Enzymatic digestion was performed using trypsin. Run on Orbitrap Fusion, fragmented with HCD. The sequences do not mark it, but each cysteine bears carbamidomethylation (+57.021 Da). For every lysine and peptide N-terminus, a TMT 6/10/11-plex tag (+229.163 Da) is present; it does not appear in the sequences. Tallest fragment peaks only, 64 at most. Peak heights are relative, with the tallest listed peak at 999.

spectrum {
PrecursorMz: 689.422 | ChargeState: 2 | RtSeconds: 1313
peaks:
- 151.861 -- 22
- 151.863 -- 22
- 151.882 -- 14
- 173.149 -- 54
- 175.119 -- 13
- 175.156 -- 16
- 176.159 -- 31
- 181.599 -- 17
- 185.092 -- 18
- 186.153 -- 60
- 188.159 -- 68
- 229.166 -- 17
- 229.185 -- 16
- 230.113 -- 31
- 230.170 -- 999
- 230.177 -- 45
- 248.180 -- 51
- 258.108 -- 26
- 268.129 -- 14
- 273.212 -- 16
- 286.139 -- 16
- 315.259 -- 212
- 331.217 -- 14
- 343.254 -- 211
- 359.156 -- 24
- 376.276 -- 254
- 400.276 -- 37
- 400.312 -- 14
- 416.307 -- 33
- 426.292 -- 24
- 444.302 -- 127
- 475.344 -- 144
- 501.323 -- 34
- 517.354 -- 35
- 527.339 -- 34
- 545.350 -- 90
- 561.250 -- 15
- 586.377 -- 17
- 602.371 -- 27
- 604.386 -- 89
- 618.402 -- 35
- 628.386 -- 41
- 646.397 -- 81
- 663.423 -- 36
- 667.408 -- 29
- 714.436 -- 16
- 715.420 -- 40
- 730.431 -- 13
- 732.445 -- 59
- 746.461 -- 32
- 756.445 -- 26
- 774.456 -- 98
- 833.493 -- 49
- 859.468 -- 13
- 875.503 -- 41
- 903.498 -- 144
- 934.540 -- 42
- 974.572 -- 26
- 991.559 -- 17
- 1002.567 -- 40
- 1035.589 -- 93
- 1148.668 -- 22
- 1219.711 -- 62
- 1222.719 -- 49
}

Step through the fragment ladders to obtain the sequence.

The precursor at m/z 689.422, charge 2+, has a neutral mass of 1376.829 Da.

y-ion series, C-terminus onward, starting at 19.018 (water plus a proton):
y1 376.276: +357.258 = K(+229.16)
y2 475.344: +99.068 = V
y3 604.386: +129.042 = E
y4 732.445: +128.059 = Q
y5 833.493: +101.048 = T
y6 934.540: +101.047 = T
y7 1035.589: +101.049 = T
Mass difference, last y ion to MH+: 342.25 = L/I with the terminal +229.16

b-ion ladder, read starting at the N-terminus, from a single proton (1.007):
b1 343.254: +342.247 = L/I with the terminal +229.16
b2 444.302: +101.048 = T
b3 545.350: +101.048 = T
b4 646.397: +101.047 = T
b5 774.456: +128.059 = Q
b6 903.498: +129.042 = E
b7 1002.567: +99.069 = V
From the last b ion to the whole peptide (MH+, less water): 357.26 = K(+229.16)

ITTTQEVK matches; calculated mass 1376.828 Da. These steps cannot tell L from I.

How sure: confident, 99%
Peak annotations: 376.276 (y1), 475.344 (y2), 604.386 (y3), 732.445 (y4), 833.493 (y5), 934.540 (y6), 1035.589 (y7), 343.254 (b1), 444.302 (b2), 545.350 (b3), 646.397 (b4), 774.456 (b5), 903.498 (b6), 1002.567 (b7), 586.377 (y3-H2O), 714.436 (y4-H2O), 715.420 (y4-NH3), 426.292 (b2-H2O), 527.339 (b3-H2O), 628.386 (b4-H2O), 756.445 (b5-H2O), 315.259 (a1), 416.307 (a2), 517.354 (a3), 618.402 (a4), 746.461 (a5), 875.503 (a6), 974.572 (a7), 230.113 (int. TQ), 258.108 (int. QE), 359.156 (int. TQE), 230.170 (intact tag)